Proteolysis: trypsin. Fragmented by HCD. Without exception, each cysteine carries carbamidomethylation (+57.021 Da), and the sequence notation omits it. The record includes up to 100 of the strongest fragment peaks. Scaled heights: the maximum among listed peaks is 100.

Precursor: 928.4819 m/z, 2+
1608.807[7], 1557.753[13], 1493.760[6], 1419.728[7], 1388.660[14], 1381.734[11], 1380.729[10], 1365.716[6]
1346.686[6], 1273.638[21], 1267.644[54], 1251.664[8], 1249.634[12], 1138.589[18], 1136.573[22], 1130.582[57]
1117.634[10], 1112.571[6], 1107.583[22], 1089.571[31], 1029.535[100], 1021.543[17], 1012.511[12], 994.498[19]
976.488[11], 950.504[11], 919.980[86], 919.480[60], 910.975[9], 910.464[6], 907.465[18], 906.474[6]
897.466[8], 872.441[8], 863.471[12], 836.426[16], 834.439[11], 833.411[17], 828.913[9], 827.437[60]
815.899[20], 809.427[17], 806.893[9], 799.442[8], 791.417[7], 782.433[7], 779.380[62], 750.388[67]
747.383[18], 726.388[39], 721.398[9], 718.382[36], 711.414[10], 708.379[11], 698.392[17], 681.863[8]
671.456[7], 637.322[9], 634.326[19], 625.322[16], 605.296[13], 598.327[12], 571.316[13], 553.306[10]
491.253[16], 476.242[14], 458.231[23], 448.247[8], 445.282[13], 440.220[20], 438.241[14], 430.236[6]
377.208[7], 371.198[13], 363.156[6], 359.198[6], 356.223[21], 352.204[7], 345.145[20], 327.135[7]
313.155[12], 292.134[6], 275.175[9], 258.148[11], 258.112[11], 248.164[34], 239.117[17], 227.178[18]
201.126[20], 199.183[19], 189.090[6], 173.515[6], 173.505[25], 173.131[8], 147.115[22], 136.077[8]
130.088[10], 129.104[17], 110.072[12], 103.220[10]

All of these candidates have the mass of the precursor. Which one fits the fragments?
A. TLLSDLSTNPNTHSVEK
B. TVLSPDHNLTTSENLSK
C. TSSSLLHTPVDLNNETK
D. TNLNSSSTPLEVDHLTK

C.

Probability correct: 99%
What each peak is:
ion	m/z
imm H	110.072
y_1-H2O	129.104
y_1-NH3	130.088
y_1	147.115
int SL-CO	173.131
b_2	189.090
int LL-CO	199.183
int SL	201.126
int LL	227.178
int HT	239.117
y_2	248.164
b_3-H2O	258.112
b_4-H2O	345.145
int LHT	352.204
y_3-H2O	359.198
b_4	363.156
y_3	377.208
a_5	448.247
b_5-H2O	458.231
b_5	476.242
y_4	491.253
b_6-H2O	571.316
y_5	605.296
y_11-H2O(2+)	625.322
y_11(2+)	634.326
y_12-H2O(2+)	681.863
a_7	698.392
b_7-H2O	708.379
y_6	718.382
b_7	726.388
a_8	799.442
b_8-H2O	809.427
b_8	827.437
y_7	833.411
y_15(2+)	834.439
b_9-H2O	906.474
prec-H2O(2+)	919.480
prec-NH3(2+)	919.980
y_9-NH3	1012.511
y_9	1029.535
y_10-H2O	1112.571
y_10	1130.582
b_11	1138.589
y_11-H2O	1249.634
b_12	1251.664
y_11	1267.644
b_13	1365.716
y_12	1380.729
y_12 iso1	1381.734
b_15	1608.807